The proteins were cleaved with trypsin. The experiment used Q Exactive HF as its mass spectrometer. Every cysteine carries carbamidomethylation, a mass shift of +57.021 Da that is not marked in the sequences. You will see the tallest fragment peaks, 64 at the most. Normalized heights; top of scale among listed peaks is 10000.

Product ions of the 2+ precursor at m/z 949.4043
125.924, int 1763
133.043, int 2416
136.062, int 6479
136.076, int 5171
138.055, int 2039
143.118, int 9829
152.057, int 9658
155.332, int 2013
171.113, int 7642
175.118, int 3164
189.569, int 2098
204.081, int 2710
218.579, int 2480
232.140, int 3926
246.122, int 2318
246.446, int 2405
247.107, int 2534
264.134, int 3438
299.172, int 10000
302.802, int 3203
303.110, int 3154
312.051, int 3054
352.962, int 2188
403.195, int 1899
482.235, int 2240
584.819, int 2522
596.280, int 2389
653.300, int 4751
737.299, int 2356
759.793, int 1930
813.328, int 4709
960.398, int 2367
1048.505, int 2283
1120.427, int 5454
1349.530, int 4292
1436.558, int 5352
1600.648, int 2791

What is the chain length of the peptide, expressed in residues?
Length: 16 residues.

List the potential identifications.
AVQYSTQCFCGNSYGR
Estimated probability: 99%

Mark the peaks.
175.118 -> y1; 232.140 -> y2; 482.235 -> y4; 596.280 -> y5; 653.300 -> y6; 813.328 -> y7; 960.398 -> y8; 1120.427 -> y9; 1349.530 -> y11; 1436.558 -> y12; 171.113 -> b2; 299.172 -> b3; 143.118 -> a2; 133.043 -> immonium C(cam); 136.076 -> immonium Y

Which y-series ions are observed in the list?
y1, y2, y4, y5, y6, y7, y8, y9, y11 and y12.

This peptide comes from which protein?
WSC domain-containing protein (PROFUN_09268, A0A2P6NKU7, Planoprotostelium fungivorum), residues 241 to 256.

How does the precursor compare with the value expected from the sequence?
The error is +3.0 ppm, given a calculated m/z of 949.4014.

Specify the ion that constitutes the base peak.
Peak m/z 299.172 -> b3: the first 3 residues (AVQ), charge 1+.